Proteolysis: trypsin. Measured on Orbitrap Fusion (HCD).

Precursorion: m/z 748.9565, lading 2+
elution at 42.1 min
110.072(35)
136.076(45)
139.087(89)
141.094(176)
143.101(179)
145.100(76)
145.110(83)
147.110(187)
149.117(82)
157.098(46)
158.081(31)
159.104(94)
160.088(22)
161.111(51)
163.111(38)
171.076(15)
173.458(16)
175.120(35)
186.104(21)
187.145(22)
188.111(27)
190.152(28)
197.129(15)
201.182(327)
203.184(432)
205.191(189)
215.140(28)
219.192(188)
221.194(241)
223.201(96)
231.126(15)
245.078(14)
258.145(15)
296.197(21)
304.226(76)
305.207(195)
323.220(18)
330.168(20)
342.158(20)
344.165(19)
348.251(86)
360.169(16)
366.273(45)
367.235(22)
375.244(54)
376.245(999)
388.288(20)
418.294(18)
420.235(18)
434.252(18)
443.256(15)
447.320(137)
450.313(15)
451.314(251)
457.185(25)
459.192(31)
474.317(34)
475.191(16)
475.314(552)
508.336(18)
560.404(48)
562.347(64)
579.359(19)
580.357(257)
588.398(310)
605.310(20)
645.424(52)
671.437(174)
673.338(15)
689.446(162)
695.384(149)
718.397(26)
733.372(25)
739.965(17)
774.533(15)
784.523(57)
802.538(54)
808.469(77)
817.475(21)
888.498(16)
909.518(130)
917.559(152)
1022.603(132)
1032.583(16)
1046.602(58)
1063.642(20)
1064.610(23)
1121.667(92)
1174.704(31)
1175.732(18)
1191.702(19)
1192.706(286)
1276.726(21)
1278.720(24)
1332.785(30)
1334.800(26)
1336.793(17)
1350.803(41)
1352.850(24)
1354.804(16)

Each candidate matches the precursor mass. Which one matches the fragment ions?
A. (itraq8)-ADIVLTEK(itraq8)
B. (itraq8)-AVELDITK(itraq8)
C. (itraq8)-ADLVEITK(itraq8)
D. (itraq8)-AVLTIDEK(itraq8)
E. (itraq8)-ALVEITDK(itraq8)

Best fit: D
Series b and y, matched ions: 6 for A, 6 for B, 4 for C, 14 for D and 6 for E.

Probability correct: 0.99
Matched peaks:
m/z 451.31: y1
m/z 580.36: y2
m/z 695.38: y3
m/z 808.47: y4
m/z 909.52: y5
m/z 1022.60: y6
m/z 1121.67: y7
m/z 376.25: b1
m/z 475.31: b2
m/z 588.40: b3
m/z 689.45: b4
m/z 802.54: b5
m/z 917.56: b6
m/z 1046.60: b7
m/z 562.35: y2-H2O
m/z 671.44: b4-H2O
m/z 784.52: b5-H2O
m/z 348.25: a1
m/z 447.32: a2
m/z 560.40: a3
m/z 774.53: a5
m/z 187.15: int(LT-CO)
m/z 197.13: int(LT-H2O)
m/z 215.14: int(LT)
m/z 245.08: int(DE)